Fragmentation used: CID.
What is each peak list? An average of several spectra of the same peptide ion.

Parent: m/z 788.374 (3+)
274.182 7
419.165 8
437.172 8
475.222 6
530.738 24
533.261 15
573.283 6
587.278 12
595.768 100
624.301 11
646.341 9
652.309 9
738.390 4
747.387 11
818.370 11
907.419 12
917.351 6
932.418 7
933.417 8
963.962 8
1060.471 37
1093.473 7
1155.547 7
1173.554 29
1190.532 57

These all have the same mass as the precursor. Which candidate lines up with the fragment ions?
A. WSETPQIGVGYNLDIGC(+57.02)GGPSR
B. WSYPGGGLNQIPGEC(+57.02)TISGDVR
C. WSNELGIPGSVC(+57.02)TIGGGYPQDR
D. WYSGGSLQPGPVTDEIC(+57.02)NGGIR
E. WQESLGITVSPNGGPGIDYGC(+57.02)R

B, that is, WSYPGGGLNQIPGEC(+57.02)TISGDVR. For the b and y ions, the match counts are 1 for A, 15 for B, 0 for C, 2 for D and 0 for E.

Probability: 99%
What each peak is:
  274.182 y2
  533.261 y5
  646.341 y6
  747.387 y7
  907.419 y8
  1093.473 y10
  1190.532 y11
  595.768 y11^2
  652.309 y12^2
  963.962 y19^2
  437.172 b3
  818.370 b8
  932.418 b9
  1060.471 b10
  1173.554 b11
  419.165 b3-18
  1155.547 b11-18
  933.417 b9 M+1